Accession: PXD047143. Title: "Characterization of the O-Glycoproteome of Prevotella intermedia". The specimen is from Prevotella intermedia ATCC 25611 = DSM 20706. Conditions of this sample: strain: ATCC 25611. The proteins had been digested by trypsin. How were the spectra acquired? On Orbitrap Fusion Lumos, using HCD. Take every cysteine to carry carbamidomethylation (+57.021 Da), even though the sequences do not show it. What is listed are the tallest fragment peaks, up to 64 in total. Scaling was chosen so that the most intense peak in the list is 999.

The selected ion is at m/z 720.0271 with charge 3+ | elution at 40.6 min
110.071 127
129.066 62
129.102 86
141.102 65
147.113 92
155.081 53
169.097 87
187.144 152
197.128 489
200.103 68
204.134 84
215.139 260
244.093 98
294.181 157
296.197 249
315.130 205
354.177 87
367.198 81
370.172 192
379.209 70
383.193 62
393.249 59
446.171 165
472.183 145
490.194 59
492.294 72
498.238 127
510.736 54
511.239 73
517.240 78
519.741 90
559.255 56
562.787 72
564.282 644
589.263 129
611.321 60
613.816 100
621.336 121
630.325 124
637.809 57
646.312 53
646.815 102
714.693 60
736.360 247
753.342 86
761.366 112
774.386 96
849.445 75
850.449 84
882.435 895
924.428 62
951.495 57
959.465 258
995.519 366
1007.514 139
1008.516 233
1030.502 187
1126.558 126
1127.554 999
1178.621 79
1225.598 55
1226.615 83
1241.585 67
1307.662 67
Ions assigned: -
Sequence: unidentified
Neutral mass: 2157.059 Da